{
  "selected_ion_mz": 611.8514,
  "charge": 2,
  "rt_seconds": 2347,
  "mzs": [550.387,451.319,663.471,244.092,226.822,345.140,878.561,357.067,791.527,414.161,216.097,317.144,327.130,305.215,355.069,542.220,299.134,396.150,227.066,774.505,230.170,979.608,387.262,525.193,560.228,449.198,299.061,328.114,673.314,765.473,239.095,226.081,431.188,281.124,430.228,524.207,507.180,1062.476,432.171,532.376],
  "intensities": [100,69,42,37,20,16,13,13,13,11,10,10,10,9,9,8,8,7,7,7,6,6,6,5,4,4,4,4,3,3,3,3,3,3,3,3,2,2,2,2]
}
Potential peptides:
1. DQTSQIVK(+304.21) (confidence 99%)
PTMs: a TMTpro tag on K8
Chemical formula: C46[13C]7H92N12[15N]2O18
Theoretical neutral mass: 1221.6890 Da
Matched intensity: 79%
Cleavages seen: 6 of 7
Taxon: Bdellovibrio bacteriovorus
Neutral mass: 1221.688 Da
Order taken from the database: D1-Q2
Peak assignments: 451.319 y(1), 550.387 y(2), 663.471 y(3), 791.527 y(4), 878.561 y(5), 979.608 y(6), 244.092 b(2), 345.140 b(3), 432.171 b(4), 560.228 b(5), 673.314 b(6), 532.376 y(2)-H2O, 774.505 y(4)-NH3, 226.081 b(2)-H2O, 227.066 b(2)-NH3, 327.130 b(3)-H2O, 328.114 b(3)-NH3, 414.161 b(4)-H2O, 542.220 b(5)-H2O, 216.097 a(2), 317.144 a(3), 430.228 int TSQI, 305.215 cleaved tag

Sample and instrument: Digested with trypsin. The spectra were recorded on Orbitrap Fusion Lumos.